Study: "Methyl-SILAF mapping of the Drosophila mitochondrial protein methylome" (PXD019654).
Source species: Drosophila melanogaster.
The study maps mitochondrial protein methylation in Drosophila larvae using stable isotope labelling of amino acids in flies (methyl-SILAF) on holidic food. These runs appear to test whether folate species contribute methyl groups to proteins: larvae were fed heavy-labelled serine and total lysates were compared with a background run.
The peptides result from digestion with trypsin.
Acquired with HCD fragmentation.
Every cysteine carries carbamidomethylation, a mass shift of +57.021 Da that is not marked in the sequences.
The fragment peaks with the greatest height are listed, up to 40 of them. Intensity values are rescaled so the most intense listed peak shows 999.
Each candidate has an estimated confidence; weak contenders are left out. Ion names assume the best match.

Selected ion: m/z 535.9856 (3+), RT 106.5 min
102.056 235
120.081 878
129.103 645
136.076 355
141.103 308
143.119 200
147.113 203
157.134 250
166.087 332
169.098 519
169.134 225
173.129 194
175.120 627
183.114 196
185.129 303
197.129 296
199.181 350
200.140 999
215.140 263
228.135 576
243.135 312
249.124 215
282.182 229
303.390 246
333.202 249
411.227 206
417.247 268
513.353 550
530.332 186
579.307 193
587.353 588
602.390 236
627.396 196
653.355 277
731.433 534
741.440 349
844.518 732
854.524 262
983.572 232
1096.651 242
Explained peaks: 175.120 = y1; 513.353 = y4; 627.396 = y5; 741.440 = y6; 854.524 = y7; 983.572 = y8; 1096.651 = y9; 197.129 = b2; 200.140 = y3-NH3++; 169.134 = a2; 282.182 = internal PAL; 411.227 = internal PALE; 653.355 = internal PALELE; 102.056 = imm E
Best candidate: VPALELELNNPIKR (prob. 99%)
Calculated mass: 1604.9250 Da; Error: +6.2 ppm; Explained intensity: 35%; Bonds covered: 8 of 13; Order not shown by the fragments: V1-P2, A3-E5, P11-K13